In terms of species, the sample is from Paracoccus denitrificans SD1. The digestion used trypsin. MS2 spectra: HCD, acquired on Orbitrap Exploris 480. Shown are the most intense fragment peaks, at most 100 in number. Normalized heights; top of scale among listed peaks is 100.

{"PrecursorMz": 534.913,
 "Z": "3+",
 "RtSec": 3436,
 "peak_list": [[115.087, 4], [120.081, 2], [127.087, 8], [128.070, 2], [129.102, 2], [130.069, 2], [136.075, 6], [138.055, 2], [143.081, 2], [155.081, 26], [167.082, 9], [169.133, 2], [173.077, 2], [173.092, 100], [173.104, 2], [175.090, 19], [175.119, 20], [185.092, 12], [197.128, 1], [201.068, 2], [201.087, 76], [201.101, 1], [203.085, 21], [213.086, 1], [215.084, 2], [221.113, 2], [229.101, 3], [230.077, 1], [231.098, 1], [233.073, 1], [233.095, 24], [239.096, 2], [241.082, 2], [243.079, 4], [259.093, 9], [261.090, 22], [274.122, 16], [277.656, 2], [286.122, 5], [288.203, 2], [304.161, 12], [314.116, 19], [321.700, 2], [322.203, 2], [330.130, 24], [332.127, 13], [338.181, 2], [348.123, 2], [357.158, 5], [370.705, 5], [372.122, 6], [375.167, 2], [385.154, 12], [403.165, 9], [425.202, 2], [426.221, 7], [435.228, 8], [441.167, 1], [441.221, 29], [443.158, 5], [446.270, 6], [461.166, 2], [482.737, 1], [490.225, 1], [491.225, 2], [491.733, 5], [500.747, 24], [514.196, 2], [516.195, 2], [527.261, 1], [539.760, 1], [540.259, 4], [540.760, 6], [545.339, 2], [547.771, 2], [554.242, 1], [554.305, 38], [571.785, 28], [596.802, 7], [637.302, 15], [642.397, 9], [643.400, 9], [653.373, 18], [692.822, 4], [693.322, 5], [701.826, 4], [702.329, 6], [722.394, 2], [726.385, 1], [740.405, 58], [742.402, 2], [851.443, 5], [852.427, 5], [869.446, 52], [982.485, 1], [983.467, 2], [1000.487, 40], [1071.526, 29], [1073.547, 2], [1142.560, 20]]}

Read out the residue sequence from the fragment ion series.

With m/z 534.913 and charge 3+, the precursor has a neutral mass of 1601.717 Da.

y ladder, starting at 19.018 for water plus a proton, read from the C-terminus:
y1 175.119: +156.101 = R
y2 304.161: +129.042 = E
y3 441.221: +137.060 = H
y4 554.305: +113.084 = L/I
y5 653.373: +99.068 = V
y6 740.405: +87.032 = S
y7 869.446: +129.041 = E
y8 1000.487: +131.041 = M
y9 1071.526: +71.039 = A
y10 1142.560: +71.034 = A
Whole peptide (MH+) minus the last y ion: 460.16 = a stretch of undetermined residues

b fragments, read from the N-terminus, starting with one proton (1.007):
b2 201.087: +200.080 = possibly A + E, or C + P
b3 330.130: +129.043 = E
b4 461.166: +131.036 = M

These steps get as far as [gap 200.080]EMAAMESVLHER, leaving the gaps open. Mass does not tell L from I, so L stands for either.

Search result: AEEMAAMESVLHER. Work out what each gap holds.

Gap 200.080 -> AE (200.080)
The peptide's calculated mass is 1601.718 Da.

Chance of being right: 99%
Ions assigned:
175.119,y1+
304.161,y2+
441.221,y3+
221.113,y3++
554.305,y4+
277.656,y4++
653.373,y5+
740.405,y6+
370.705,y6++
869.446,y7+
435.228,y7++
1000.487,y8+
500.747,y8++
1071.526,y9+
1142.560,y10+
571.785,y10++
637.302,y11++
425.202,y11+++
701.826,y12++
201.087,b2+
330.130,b3+
461.166,b4+
722.394,y6-H2O+
851.443,y7-H2O+
852.427,y7-NH3+
426.221,y7-H2O++
982.485,y8-H2O+
983.467,y8-NH3+
527.261,y9-H2O++
692.822,y12-H2O++
443.158,b4-H2O+
514.196,b5-H2O+
173.092,a2+
115.087,int(AA-CO)
143.081,int(AA)
175.090,int(MA-CO)
203.085,int(MA)
231.098,int(EE-CO)
233.095,int(EM-CO)
241.082,int(EE-H2O)
243.079,int(EM-H2O)
259.093,int(EE)
261.090,int(EM)
274.122,int(MAA)
314.116,int(EMA-H2O)
332.127,int(EMA)
348.123,int(MES)
403.165,int(EMAA)
693.322,y12-H2O++ isotope
702.329,y12++ isotope